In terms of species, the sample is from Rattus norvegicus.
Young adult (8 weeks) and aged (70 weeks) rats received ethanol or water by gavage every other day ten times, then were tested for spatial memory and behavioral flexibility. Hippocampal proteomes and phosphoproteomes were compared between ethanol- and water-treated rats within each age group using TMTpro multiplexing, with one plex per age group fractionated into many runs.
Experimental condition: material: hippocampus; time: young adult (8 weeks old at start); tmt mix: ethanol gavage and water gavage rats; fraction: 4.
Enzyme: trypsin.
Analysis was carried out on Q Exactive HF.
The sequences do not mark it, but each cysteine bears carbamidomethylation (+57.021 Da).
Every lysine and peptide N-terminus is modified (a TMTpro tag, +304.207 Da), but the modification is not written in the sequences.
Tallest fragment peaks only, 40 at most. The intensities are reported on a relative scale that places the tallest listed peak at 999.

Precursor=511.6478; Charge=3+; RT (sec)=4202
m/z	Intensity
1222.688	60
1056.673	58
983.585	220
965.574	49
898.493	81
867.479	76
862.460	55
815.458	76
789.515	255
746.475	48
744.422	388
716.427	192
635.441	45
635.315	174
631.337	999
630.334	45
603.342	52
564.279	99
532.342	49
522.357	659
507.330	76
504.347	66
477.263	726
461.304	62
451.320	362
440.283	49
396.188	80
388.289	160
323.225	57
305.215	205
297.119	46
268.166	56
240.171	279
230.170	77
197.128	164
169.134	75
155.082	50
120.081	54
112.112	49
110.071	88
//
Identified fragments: 451.320: y1 +K, 522.357: y2 +A, 635.441: y3 +I, 789.515: y5 +AT(-h2o), 1056.673: y8 +PGL, 477.263: b2 +GD, 631.337: b4 +PG, 744.422: b5 +L, 815.458: b6 +A, 898.493: b7 +T(-h2o), 504.347: y2-H2O, 603.342: a4, 716.427: a5, 155.082: int(PG), 169.134: int(T(-h2o)I-CO), 197.128: int(T(-h2o)I), 268.166: int(PGL), 305.215: cleaved tag
Ranking:
1) GDPGLAT(-h2o)IAK - 90%
Formula: C57[13C]14H119N13[15N]4O19
Precursor mass error: -0.2 ppm
Protein match: Gamma-aminobutyric acid receptor subunit alpha-1 (Gabra1, P62813)
Position in protein: 381-390
Residues the ladder does not order: G1-D2, P3-G4